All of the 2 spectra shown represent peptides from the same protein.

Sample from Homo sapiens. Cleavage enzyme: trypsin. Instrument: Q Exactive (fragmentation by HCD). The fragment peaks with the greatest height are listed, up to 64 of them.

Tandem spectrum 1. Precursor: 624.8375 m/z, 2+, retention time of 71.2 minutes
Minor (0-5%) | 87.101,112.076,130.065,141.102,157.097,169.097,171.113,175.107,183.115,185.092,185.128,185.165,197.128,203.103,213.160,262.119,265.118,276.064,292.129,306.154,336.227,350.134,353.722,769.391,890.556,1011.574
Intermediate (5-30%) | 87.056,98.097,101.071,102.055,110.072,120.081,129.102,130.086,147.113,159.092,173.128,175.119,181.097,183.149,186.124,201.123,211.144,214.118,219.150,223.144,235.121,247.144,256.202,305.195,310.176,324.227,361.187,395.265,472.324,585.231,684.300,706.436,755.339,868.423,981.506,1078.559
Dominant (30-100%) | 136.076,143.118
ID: (cam)-LPLLAVC(cam)DYK [0.90]
Peaks accounted for:
- 129.102: y1-H2O
- 130.086: y1-NH3
- 136.076: immonium Y
- 143.118: a1
- 147.113: y1
- 171.113: b1
- 310.176: y2
- 324.227: PLL internal
- 395.265: PLLA internal
- 585.231: y4
- 684.300: y5
- 755.339: y6
- 868.423: y7
- 981.506: y8
- 1078.559: y9

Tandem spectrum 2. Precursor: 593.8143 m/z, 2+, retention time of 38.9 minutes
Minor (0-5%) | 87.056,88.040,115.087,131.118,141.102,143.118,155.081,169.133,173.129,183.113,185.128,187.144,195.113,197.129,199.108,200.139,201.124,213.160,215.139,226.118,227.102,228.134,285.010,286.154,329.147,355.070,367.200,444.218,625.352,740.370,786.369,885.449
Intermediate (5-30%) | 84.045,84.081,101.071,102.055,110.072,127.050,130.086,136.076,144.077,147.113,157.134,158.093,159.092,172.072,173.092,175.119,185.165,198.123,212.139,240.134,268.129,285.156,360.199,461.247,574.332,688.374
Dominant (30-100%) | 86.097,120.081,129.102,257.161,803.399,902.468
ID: (cam)-NLVDNITGQR [0.85]
Peaks accounted for:
- 84.045: immonium Q-NH3
- 86.097: immonium L/I
- 87.056: immonium N
- 88.040: immonium D
- 101.071: immonium Q
- 144.077: a1
- 158.093: y1-NH3
- 172.072: b1
- 175.119: y1
- 185.165: LV-CO internal
- 187.144: IT-CO internal
- 197.129: IT-H2O internal
- 200.139: NI-CO internal
- 213.160: LV internal
- 215.139: IT internal
- 228.134: NI internal
- 257.161: a2
- 268.129: b2-NH3
- 285.156: b2
- 286.154: y2-NH3
- 329.147: VDN internal
- 360.199: y3
- 367.200: b3-NH3
- 444.218: y4-NH3
- 461.247: y4
- 574.332: y5
- 688.374: y6
- 786.369: y7-NH3
- 803.399: y7
- 885.449: y8-NH3
- 902.468: y8

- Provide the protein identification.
  Plectin (PLEC, Q15149).